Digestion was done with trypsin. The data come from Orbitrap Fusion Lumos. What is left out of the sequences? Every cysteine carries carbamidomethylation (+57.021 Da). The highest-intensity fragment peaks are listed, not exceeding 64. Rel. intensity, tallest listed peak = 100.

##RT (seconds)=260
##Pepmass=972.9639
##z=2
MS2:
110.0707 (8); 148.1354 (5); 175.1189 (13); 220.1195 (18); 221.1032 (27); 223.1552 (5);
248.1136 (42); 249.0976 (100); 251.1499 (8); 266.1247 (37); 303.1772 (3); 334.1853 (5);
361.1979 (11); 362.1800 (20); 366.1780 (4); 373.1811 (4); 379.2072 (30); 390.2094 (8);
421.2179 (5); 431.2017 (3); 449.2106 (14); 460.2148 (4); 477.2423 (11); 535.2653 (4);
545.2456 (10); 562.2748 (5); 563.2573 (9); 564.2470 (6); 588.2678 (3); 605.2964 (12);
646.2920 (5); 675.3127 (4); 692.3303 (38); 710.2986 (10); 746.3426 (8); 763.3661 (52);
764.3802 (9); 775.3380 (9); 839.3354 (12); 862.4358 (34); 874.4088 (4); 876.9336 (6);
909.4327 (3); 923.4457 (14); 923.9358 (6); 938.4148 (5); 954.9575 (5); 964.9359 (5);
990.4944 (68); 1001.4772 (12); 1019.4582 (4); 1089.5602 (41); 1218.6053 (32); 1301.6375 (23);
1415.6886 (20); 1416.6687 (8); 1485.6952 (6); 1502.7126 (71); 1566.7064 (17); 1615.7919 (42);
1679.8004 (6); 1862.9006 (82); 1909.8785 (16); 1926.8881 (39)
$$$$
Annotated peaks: 175.12 y1 | 303.18 y2 | 390.21 y3 | 477.24 y4 | 605.30 y5 | 692.33 y6 | 763.37 y7 | 862.44 y8 | 990.49 y9 | 1089.56 y10 | 1218.61 y11 | 1566.71 y14 | 1679.80 y15 | 266.12 b2 | 379.21 b3 | 373.18 y3-NH3 | 460.21 y4-NH3 | 588.27 y5-NH3 | 675.31 y6-NH3 | 746.34 y7-NH3 | 1301.64 y12-CH4SO | 1415.69 y13-CH4SO | 1502.71 y14-CH4SO | 1615.79 y15-CH4SO | 248.11 b2-H2O | 249.10 b2-NH3 | 361.20 b3-H2O | 362.18 b3-NH3 | 449.21 b4-NH3 | 562.27 b5-H2O | 563.26 b5-NH3 | 710.30 b6-NH3 | 839.34 b7-NH3 | 223.16 int(HL-CO) | 251.15 int(HL) | 110.07 imm H
Sequences that fit:
#1 QHLSNM(ox)EVQVASQSSQR 99%
Formula: C77H129N27O30S | Measured neutral mass: 1943.913 Da | Order not fixed by the main ion series: Q1-H2, S4-M6